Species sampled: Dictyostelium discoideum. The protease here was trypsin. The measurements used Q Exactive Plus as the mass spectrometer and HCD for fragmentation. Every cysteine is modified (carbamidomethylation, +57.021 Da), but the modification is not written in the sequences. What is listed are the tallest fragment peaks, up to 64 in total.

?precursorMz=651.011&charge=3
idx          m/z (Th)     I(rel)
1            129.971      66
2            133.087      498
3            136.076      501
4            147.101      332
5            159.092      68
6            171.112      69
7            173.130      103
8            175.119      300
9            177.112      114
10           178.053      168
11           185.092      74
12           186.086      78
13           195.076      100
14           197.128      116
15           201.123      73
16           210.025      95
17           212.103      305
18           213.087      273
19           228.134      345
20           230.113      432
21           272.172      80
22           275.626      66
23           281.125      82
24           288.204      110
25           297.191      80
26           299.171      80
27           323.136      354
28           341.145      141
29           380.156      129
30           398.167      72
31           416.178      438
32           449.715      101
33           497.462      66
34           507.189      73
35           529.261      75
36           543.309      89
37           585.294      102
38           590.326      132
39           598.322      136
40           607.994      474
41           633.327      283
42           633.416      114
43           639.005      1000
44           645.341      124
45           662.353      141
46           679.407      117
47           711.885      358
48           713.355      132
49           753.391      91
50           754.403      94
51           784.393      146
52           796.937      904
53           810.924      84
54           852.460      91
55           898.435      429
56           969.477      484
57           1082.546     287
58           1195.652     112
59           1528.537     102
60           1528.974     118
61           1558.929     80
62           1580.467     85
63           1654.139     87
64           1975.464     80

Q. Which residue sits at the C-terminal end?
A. Arginine (R).

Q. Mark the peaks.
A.
175.119,y1 +R
288.204,y2 +L
585.294,y4 +CH
713.355,y5 +Q
784.393,y6 +A
898.435,y7 +N
449.715,y7 2+
969.477,y8 +A
1082.546,y9 +L
1195.652,y10 +L
598.322,y10 2+
662.353,y11 2+ +Q
711.885,y12 2+ +V
796.937,y14 2+ +GL
607.994,y16 3+ +TQ
416.178,b4
529.261,b5 +L
213.087,b2-H2O
341.145,b3-H2O
398.167,b4-H2O
852.460,b8-NH3
645.341,prec-NH3 3+
299.171,int. QGL

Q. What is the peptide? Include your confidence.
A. [Acetyl]-STQGLVQLLANAQCHLR
Conf.: 99%